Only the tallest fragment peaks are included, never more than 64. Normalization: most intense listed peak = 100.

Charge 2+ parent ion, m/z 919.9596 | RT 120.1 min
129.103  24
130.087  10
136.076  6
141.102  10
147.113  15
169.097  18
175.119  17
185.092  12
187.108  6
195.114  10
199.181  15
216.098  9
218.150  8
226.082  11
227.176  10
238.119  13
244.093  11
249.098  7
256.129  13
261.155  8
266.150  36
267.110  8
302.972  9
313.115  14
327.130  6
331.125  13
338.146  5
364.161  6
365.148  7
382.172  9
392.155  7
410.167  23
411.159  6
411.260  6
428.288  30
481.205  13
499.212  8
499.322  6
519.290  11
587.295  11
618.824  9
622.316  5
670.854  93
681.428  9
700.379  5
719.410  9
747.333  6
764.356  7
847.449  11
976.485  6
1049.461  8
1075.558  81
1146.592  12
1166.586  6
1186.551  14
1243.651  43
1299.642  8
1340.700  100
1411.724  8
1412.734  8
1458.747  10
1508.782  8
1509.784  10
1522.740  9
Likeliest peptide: ENSPAPPAPMQSISSGIR
Reliability: confident
Mods: none; Error: +2.9 ppm; Share of listed intensity explained: 68%; Protein's organism: Homo sapiens
Matched peaks: int(PA-CO) at 141.102, int(PA) at 169.097, y_1 at 175.119, int(SP) at 185.092, int(PP) at 195.114, a_2 at 216.098, b_2-H2O at 226.082, int(SPA-H2O) at 238.119, b_2 at 244.093, int(SPA) at 256.129, int(PAP) at 266.150, b_3-H2O at 313.115, b_3 at 331.125, b_4-H2O at 410.167, b_4-NH3 at 411.159, b_5-H2O at 481.205, b_5 at 499.212, y_5 at 519.290, y_12^2 at 622.316, y_13^2 at 670.854, y_7 at 719.410, b_8-NH3 at 747.333, b_8 at 764.356, y_8 at 847.449, y_10 at 1075.558, y_11 at 1146.592, y_12 at 1243.651, y_13 at 1340.700, y_14 at 1411.724, y_14+i at 1412.734, y_15 at 1508.782, y_15+i at 1509.784

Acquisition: The biological material was derived from Homo sapiens. The sample: material: cell line; strain: OVCAR5. Peptides were generated by digestion with trypsin. The technique used to fragment the peptides was HCD.